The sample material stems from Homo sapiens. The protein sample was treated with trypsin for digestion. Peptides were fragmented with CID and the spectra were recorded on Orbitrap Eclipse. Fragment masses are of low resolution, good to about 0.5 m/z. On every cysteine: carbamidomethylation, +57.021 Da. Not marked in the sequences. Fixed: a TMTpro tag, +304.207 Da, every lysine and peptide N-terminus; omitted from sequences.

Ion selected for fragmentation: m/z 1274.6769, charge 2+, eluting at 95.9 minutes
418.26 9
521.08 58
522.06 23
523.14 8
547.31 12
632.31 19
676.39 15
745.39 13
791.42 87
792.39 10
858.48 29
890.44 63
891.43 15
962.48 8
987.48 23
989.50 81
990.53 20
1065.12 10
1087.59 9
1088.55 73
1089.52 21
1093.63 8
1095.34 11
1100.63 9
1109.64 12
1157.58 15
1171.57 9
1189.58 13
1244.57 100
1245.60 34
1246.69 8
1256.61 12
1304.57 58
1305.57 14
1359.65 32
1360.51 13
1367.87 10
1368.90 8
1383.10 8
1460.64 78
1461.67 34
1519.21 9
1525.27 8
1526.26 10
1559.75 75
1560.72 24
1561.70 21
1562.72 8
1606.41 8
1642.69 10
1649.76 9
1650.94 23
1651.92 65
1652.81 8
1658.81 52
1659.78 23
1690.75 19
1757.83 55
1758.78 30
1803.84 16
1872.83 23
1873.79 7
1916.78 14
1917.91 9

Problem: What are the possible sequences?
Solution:
* IEEDVVVTDSGIELLTCVPR [confident]

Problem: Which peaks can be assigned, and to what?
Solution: 418.26 b1 | 547.31 b2 | 632.31 y5 | 676.39 b3 | 745.39 y6 | 791.42 b4 | 792.39 b4 iso1 | 858.48 y7 | 890.44 b5 | 891.43 b5 iso1 | 987.48 y8 | 989.50 b6 | 990.53 b6 iso1 | 1088.55 b7 | 1089.52 b7 iso1 | 1100.63 y9 | 1157.58 y10 | 1171.57 b8-H2O | 1189.58 b8 | 1244.57 y11 | 1245.60 y11 iso1 | 1304.57 b9 | 1305.57 b9 iso1 | 1359.65 y12 | 1360.51 y12 iso1 | 1460.64 y13 | 1461.67 y13 iso1 | 1559.75 y14 | 1560.72 y14 iso1 | 1658.81 y15 | 1659.78 y15 iso1 | 1690.75 b13 | 1757.83 y16 | 1758.78 y16 iso1 | 1803.84 b14 | 1872.83 y17 | 1873.79 y17 iso1